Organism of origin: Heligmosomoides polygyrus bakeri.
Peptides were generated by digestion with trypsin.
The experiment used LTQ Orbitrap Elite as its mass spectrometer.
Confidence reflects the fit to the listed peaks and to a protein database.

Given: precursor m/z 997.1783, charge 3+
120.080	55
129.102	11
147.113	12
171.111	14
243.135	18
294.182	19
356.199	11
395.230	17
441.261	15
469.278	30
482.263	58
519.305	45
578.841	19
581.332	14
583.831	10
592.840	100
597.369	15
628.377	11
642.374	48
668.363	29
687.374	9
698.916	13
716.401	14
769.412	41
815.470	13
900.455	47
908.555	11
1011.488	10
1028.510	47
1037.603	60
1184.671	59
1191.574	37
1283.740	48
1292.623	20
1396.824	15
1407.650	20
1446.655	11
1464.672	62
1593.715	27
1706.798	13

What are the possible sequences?
VAANLKPTLEFVLEGDTYQMTSVSTFK
Estimated confidence: very high

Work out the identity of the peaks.
147.11 [y(1)]; 294.18 [y(2)]; 395.23 [y(3)]; 482.26 [y(4)]; 581.33 [y(5)]; 668.36 [y(6)]; 769.41 [y(7)]; 900.46 [y(8)]; 1028.51 [y(9)]; 1191.57 [y(10)]; 1292.62 [y(11)]; 1407.65 [y(12)]; 1464.67 [y(13)]; 1593.72 [y(14)]; 1706.80 [y(15)]; 171.11 [b(2)]; 469.28 [b(5)]; 597.37 [b(6)]; 908.56 [b(9)]; 1037.60 [b(10)]; 519.31 [b(10)²⁺]; 1184.67 [b(11)]; 592.84 [b(11)²⁺]; 1283.74 [b(12)]; 642.37 [b(12)²⁺]; 1396.82 [b(13)]; 698.92 [b(13)²⁺]; 129.10 [y(1)-H2O]; 1011.49 [y(9)-NH3]; 1446.66 [y(13)-H2O]; 583.83 [b(11)-H2O²⁺]; 243.14 [int LE]; 687.37 [int PTLEFV]; 120.08 [F immonium]

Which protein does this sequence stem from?
FABP domain-containing protein (HPBE_LOCUS17755, A0A183G7I2), residues 35 to 61.

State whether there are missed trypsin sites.
No missed sites.